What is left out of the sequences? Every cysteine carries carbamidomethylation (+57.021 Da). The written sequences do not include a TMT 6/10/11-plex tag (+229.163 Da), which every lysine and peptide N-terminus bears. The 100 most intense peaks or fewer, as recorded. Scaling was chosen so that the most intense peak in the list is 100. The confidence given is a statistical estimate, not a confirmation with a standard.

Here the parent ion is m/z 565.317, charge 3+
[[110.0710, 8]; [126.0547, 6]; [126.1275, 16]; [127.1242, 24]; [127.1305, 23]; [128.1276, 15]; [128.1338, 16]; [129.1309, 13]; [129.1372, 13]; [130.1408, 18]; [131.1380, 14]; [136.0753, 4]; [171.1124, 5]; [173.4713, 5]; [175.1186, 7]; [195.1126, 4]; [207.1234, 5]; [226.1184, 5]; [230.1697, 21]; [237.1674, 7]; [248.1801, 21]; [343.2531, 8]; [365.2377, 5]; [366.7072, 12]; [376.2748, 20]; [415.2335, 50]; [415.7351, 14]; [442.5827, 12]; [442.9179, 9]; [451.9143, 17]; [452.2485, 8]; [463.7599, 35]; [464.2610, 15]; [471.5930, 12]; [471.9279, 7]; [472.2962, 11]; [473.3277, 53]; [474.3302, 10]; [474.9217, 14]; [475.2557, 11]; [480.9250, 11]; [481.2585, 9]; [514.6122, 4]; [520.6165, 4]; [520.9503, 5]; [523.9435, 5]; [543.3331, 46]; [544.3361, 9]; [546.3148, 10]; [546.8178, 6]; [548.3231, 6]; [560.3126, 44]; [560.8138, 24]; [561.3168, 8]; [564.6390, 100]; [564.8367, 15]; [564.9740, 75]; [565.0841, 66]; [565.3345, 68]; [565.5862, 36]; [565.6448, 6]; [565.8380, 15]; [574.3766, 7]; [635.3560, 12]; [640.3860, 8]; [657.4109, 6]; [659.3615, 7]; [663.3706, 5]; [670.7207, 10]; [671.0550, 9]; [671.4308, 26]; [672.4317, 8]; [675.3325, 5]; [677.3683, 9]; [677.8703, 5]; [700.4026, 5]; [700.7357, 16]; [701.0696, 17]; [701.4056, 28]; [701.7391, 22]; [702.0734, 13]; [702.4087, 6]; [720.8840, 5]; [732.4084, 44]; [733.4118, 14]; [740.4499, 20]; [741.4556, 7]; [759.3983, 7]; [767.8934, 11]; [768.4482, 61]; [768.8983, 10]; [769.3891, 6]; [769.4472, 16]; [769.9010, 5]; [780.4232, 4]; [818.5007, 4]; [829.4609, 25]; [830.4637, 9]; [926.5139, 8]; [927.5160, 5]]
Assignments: y1 at 376.2748; y3 at 548.3231; y4 at 635.3560; y5 at 732.4084; y5^2 at 366.7072; y6 at 829.4609; y6^2 at 415.2335; y7 at 926.5139; y7^2 at 463.7599; b1 at 343.2531; b2 at 472.2962; b3 at 543.3331; b4 at 640.3860; b5 at 768.4482; a5 at 740.4499; whole tag at 230.1697; reporter at 126.1275; reporter at 127.1242; reporter at 127.1305; reporter at 128.1276; reporter at 128.1338; reporter at 129.1309; reporter at 129.1372; reporter at 130.1408; reporter at 131.1380; y6^2 isotope at 415.7351; y7^2 isotope at 464.2610; b3 isotope at 544.3361; y5 isotope at 733.4118; a5 isotope at 741.4556; b5 isotope at 769.4472; y6 isotope at 830.4637; y7 isotope at 927.5160
Best hit: LEAPQPPPSGDK
Conf.: probable, 90%
Explained intensity: 39%; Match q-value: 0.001

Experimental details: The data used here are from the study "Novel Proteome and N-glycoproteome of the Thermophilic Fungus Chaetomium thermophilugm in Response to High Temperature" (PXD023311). The sample analysed here came from Thermochaetoides thermophila. The sample: strain: CGMCC 3.17990; material: mycelium; medium: CCM medium; time: 3 days growth; temperature: 30, 50 and 55 °C mixed in one TMT set; fraction: 13. Peptides were produced with trypsin as the protease. The measurements used Q Exactive Plus as the mass spectrometer and HCD for fragmentation.